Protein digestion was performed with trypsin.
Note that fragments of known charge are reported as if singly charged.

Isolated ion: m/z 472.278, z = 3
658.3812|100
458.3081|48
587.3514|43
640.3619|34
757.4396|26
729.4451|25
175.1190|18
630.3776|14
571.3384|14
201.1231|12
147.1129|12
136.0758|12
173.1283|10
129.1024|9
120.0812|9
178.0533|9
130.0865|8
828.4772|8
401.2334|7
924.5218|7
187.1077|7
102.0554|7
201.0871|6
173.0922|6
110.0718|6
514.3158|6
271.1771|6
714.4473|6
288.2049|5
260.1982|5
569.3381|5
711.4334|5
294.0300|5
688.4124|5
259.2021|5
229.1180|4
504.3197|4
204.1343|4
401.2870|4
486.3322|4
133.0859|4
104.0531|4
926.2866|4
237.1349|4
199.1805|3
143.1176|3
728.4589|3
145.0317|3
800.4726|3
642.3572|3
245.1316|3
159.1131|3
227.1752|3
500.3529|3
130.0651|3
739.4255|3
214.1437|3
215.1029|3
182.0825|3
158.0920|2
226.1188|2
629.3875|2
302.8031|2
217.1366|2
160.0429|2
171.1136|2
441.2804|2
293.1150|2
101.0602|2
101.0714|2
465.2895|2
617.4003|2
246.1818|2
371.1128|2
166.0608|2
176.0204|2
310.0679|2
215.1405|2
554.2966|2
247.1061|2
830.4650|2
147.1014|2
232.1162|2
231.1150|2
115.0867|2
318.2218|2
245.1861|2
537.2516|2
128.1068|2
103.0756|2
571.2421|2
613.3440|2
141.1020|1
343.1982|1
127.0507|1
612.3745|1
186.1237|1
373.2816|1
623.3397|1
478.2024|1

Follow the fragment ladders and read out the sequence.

The neutral mass calculated from the precursor m/z 472.278 and charge 3+ is 1413.812 Da.

y fragments, read from the C-terminus, starting with one water and one proton (19.018):
y1 175.1190: +156.1012 = R
y2 288.2049: +113.0859 = L/I
y3 401.2870: +113.0821 = L/I
y4 458.3081: +57.0211 = G
y5 587.3514: +129.0433 = E
MH+ exceeds the last y ion by 827.47, corresponding to an unresolved gap

b-ion ladder, read starting at the N-terminus, from a single proton (1.007):
b(n) 401.2334: +400.2261 = an unresolved gap
b(n) 514.3158: +113.0824 = L/I
b(n) 571.3384: +57.0226 = G
b(n) 757.4396: +186.1012 = maybe S + V; order not shown
b(n) 828.4772: +71.0376 = A

What the steps support is (400.2261 Da)LG(186.1012 Da)AEGLLR; they leave the rest open. I and L are not distinguished.

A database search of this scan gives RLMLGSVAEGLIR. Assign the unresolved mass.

400.2261 Da is RLM, whose residues add up to 400.226.
186.1012 Da is SV, whose residues add up to 186.100.
Whole peptide: calculated 1413.813 Da, measured 1413.812.

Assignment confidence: secure
Ions assigned: 102.0554 immonium E, 104.0531 immonium M, 143.1176 LG-CO internal, 158.0920 y1-NH3+, 159.1131 SV-CO internal, 171.1136 LG internal, 173.0922 AE-CO internal, 175.1190 y1+, 187.1077 SV internal, 199.1805 LI-CO internal, 201.0871 AE internal, 201.1231 b3++, 217.1366 LM-CO internal, 227.1752 LI internal, 245.1316 LM internal, 271.1771 y2-NH3+, 288.2049 y2+, 401.2334 b3+, 401.2870 y3+, 441.2804 y4-NH3+, 458.3081 y4+, 514.3158 b4+, 569.3381 y5-H2O+, 571.3384 b5+, 587.3514 y5+, 640.3619 b6-H2O+, 729.4451 a7+, 739.4255 b7-H2O+, 757.4396 b7+, 828.4772 b8+